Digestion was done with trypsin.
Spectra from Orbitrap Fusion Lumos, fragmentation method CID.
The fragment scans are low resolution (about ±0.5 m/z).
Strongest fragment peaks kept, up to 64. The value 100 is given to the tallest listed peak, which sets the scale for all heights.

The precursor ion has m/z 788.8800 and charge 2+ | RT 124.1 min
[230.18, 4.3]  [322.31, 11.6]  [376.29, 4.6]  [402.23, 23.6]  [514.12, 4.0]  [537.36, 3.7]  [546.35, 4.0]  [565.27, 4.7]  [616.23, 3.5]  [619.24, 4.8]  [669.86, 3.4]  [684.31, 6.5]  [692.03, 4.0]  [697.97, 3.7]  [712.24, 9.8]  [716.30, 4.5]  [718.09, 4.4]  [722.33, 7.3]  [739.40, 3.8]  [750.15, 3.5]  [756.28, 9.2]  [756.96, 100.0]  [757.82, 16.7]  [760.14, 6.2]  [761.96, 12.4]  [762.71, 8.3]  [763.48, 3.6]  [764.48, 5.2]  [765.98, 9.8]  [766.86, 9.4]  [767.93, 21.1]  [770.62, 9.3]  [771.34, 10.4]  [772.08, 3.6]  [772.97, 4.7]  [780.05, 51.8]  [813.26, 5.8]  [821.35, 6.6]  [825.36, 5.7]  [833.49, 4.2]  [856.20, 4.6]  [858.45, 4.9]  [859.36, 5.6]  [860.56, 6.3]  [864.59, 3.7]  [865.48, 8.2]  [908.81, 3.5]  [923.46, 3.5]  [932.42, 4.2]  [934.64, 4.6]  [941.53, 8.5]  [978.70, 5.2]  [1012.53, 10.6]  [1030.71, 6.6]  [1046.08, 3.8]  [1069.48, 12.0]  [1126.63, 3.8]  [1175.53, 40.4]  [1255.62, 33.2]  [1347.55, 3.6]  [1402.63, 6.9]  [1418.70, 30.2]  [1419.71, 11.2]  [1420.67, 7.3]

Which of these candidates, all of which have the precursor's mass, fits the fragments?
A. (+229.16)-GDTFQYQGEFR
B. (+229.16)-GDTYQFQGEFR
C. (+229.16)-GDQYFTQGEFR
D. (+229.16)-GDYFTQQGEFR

(+229.16)-GDYFTQQGEFR, option D.

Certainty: confident, 99%
Ion assignments:
322.31: y2
764.48: y6
865.48: y7
1012.53: y8
1175.53: y9
402.23: b2
565.27: b3
712.24: b4
941.53: b6
1069.48: b7
1126.63: b8
1255.62: b9
1402.63: b10
619.24: y5-NH3
923.46: b6-H2O
537.36: a3
684.31: a4
780.05: parent-H2O 2+